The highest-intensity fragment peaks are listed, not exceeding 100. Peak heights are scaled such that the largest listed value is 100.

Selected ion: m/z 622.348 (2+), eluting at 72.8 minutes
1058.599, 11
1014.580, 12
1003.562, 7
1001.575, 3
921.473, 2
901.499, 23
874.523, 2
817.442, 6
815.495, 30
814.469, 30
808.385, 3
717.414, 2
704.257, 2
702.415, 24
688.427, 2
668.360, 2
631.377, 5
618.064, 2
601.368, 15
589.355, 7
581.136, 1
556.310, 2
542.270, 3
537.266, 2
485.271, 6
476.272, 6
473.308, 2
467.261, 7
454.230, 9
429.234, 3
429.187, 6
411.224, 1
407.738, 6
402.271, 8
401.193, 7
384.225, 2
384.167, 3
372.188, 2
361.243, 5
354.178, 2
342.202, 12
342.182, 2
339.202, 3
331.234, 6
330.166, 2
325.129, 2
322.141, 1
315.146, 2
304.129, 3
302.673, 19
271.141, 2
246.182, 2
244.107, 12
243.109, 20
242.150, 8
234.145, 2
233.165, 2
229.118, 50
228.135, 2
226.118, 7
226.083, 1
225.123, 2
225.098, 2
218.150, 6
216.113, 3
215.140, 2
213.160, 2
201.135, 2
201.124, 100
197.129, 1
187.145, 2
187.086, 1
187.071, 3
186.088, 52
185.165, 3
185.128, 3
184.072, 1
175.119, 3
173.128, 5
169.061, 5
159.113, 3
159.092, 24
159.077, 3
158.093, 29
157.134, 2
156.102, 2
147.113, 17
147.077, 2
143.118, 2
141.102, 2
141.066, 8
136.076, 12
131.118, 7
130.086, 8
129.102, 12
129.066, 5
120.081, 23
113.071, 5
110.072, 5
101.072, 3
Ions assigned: 101.072 int(AG-CO); 129.066 int(AG); 129.102 y(1)-H2O; 130.086 y(1)-NH3; 141.066 int(TG-H2O); 147.113 y(1); 157.134 int(AL-CO); 158.093 a(2); 159.077 int(TG); 159.092 immonium W; 169.061 b(2)-NH3; 185.128 int(AL); 186.088 b(2); 187.145 int(LT-CO); 197.129 int(LT-H2O); 201.124 y(2)-NH3; 215.140 int(LT); 216.113 int(GW-CO); 218.150 y(2); 225.098 b(3)-H2O; 226.083 b(3)-NH3; 243.109 b(3); 244.107 int(GW); 271.141 int(GAAA); 315.146 int(AGW); 331.234 y(3); 401.193 a(4); 402.271 y(4); 429.187 b(4); 473.308 y(5); 542.270 b(5); 601.368 y(7); 702.415 y(8); 815.495 y(9); 1001.575 y(10); 1058.599 y(11)
Match: NAGWLTGAAALAK (prob. 99%)
Mods: none; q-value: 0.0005

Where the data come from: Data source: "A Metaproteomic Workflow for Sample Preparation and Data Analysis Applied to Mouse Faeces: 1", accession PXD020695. Recorded for this sample: organism: mouse gut metagenome; material: faeces. Protease for the digest: trypsin. Instrument: Q Exactive HF; fragmentation: HCD.